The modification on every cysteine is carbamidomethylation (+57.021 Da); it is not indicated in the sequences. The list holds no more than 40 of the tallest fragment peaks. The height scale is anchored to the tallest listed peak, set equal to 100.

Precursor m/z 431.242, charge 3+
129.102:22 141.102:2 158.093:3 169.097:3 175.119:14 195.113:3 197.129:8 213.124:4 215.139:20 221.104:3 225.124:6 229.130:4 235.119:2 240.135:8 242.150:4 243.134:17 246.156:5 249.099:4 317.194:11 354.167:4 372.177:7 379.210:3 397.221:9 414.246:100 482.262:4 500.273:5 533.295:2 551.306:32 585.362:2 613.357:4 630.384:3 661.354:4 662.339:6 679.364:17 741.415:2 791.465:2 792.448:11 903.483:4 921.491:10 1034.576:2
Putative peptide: KELEIQHPAAR, 0.99
Calculated monoisotopic mass: 1290.7044 Da
Explained intensity: 85%
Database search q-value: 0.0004
Organism: Caenorhabditis elegans
What each peak is:
141.102,int(PA-CO)
158.093,y1-NH3
169.097,int(PA)
175.119,y1
215.139,int(EL-CO)
225.124,int(EL-H2O)
229.130,y2-NH3
235.119,int(HP)
240.135,b2-H2O
242.150,int(IQ)
243.134,int(EL)
246.156,y2
317.194,y3
354.167,int(ELE-H2O)
372.177,int(ELE)
379.210,int(IQH)
397.221,y4-NH3
414.246,y4
482.262,b4-H2O
500.273,b4
551.306,y5
585.362,a5
613.357,b5
662.339,y6-NH3
679.364,y6
741.415,b6
792.448,y7
903.483,y8-H2O
921.491,y8
1034.576,y9

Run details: The sample was obtained from Caenorhabditis elegans. Sample details: strain: syp-4::ha(ie29); gfp::cosa-1(meIs8); genotype: HA-tagged SYP-4, GFP-tagged COSA-1; material: meiotic nuclei from germline; time: young adult (48 hours after L1); medium: peptone-enriched nematode growth medium with E. coli OP50; treatment: bait: anti-HA antibody (SYP-4::HA); extract: anti-HA immunoprecipitation, in-gel digestion. The digesting enzyme was chymotrypsin.